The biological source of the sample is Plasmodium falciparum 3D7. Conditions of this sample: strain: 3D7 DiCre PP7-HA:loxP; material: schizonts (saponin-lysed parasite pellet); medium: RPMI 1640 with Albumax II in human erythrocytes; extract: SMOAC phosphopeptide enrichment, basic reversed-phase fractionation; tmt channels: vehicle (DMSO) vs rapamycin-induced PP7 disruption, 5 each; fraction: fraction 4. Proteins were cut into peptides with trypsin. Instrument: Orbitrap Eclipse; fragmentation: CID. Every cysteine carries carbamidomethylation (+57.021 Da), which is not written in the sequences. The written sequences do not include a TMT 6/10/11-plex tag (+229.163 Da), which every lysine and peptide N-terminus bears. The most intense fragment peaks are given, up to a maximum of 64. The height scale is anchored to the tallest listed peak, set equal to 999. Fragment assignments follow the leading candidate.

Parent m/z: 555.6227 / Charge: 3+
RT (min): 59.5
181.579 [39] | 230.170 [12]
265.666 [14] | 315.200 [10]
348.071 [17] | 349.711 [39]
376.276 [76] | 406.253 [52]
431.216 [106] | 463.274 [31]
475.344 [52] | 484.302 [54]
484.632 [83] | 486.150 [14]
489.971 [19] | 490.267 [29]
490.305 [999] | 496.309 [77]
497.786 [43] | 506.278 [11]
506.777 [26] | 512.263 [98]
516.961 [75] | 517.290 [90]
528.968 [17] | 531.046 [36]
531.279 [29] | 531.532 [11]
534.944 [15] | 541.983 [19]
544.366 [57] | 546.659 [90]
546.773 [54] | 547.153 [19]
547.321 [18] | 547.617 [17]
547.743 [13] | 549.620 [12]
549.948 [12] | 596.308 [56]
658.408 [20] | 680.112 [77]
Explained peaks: y1 at 376.276; y2 at 475.344; y8^3+ at 431.216; b3^2+ at 265.666; b4^2+ at 315.200; b7^2+ at 512.263; y3-98 at 544.366; y4-98 at 658.408; b5-98^2+ at 349.711; b6-98^2+ at 406.253; b7-98^2+ at 463.274; b8-98^2+ at 546.773; b9-98^2+ at 596.308; p-18^3+ at 549.620; p-17^3+ at 549.948; tag ion at 230.170
Suggested sequence: GSRVS[Phospho]LNS[Phospho]VK
P(correct): 95%
Calculated monoisotopic mass: 1663.8465 Da
Error: -0.2 ppm
Explained intensity: 27%
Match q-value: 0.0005
Species: Plasmodium falciparum
Precursor neutral mass: 1663.846 Da
Stretches of unproven order: G1-S2, S5-N7